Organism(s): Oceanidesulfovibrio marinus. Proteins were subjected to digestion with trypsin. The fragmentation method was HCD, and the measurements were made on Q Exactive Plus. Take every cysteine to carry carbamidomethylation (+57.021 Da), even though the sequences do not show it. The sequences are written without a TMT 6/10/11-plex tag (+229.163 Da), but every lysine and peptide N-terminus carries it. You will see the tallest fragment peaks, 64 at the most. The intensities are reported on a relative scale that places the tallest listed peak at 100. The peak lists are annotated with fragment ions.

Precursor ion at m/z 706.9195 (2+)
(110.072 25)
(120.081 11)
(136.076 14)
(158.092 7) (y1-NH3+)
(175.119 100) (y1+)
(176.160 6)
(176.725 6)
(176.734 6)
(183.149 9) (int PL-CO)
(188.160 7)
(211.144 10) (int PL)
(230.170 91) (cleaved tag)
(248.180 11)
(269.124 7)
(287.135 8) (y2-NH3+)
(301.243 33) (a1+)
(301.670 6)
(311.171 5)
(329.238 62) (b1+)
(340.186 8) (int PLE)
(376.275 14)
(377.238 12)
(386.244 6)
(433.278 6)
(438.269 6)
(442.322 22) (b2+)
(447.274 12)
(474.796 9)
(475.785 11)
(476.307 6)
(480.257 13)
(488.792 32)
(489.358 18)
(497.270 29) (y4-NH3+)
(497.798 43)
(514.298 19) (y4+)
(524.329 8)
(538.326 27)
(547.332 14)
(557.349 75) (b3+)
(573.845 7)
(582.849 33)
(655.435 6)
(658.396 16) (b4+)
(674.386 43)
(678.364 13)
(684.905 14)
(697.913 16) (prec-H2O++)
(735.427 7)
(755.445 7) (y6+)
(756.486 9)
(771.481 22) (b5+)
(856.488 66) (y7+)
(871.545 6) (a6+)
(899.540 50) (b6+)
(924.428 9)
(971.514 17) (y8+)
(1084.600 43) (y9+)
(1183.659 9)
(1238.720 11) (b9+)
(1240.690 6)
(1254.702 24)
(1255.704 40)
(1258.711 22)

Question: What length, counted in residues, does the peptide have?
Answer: Its length is 10 residues.

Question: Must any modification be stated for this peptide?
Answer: Nope.

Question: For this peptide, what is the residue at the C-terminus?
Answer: R = arginine.

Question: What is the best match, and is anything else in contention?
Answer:
1. VLDTLQPLER [0.99]